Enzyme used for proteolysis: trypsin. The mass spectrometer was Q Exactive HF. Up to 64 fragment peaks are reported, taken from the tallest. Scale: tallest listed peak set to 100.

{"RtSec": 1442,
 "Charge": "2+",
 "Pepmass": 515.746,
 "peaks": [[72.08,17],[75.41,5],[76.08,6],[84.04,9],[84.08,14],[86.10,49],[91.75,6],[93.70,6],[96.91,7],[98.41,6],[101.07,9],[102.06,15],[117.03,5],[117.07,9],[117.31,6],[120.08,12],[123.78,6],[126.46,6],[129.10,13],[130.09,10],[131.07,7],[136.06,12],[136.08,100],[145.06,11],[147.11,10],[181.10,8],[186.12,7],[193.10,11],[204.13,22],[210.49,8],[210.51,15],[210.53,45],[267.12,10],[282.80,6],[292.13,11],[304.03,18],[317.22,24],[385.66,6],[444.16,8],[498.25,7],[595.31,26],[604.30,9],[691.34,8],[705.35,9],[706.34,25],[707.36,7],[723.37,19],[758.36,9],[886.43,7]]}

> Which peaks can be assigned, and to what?
84.04 Q-NH3 immonium
84.08 K-NH3 immonium
86.10 L/I immonium
101.07 Q immonium
117.07 a2
129.10 y1-H2O
130.09 y1-NH3
136.08 Y immonium
145.06 b2
147.11 y1
186.12 y2-H2O
204.13 y2
292.13 internal YQ
317.22 y3
595.31 y5
705.35 y6-H2O
706.34 y6-NH3
723.37 y6
886.43 y7

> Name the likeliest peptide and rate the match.
1) SGYQYDIGK, confident, 99%

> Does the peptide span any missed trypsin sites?
Zero.

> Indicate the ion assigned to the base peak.
That's Y immonium at m/z 136.08, in other words the immonium ion of tyrosine.

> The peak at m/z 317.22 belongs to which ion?
It is y3 at m/z 317.22: the last 3 residues (IGK), charge 1+.